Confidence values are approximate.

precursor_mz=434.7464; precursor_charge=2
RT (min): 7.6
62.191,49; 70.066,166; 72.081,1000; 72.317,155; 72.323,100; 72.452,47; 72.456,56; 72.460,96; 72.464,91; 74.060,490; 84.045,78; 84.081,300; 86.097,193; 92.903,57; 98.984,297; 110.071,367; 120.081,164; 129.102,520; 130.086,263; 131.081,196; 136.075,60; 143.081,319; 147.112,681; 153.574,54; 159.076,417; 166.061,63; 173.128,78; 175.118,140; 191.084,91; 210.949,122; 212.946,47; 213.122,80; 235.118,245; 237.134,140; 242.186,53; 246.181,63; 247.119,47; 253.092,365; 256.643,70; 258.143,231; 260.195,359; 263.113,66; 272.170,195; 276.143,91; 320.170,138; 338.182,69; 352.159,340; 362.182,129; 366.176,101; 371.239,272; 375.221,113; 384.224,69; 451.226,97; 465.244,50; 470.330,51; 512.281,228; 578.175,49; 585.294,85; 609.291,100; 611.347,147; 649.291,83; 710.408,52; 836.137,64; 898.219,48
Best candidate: TGVVHDIK, probability 99%
Modified residues: none | Formula: C38H65N11O12 | Error: -3.6 ppm | Share of listed intensity explained: 63% | Cleavages seen: 7 of 7 | Taxon: Nitrospira moscoviensis
Interpreted peaks:
72.08	imm. V
74.06	a(1)
84.08	imm. K-17
86.10	imm. L/I
110.07	imm. H
129.10	y(1)-18
130.09	y(1)-17
131.08	a(2)
147.11	y(1)
159.08	b(2)
237.13	internal VH
242.19	y(2)-18
253.09	internal HD
256.64	y(4)^2
258.14	b(3)
260.20	y(2)
352.16	internal VHD
366.18	internal HDI
375.22	y(3)
384.22	y(7)^2
451.23	internal VVHD
465.24	internal VHDI
512.28	y(4)
609.29	b(6)
611.35	y(5)
710.41	y(6)

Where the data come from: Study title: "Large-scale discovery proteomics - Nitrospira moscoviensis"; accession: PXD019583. The sample is from Nitrospira moscoviensis. Sample conditions: run type: fraction series; strain: M-1; genome: NZ_CP011801.1; material: cells; medium: NOB mineral salts medium with nitrite; setting: membrane bioreactor, steady state; extract: soluble protein fraction, high pH reversed-phase fractionated; fraction: high pH fraction 2. Enzymatic digestion was performed using trypsin. MS used: Q Exactive.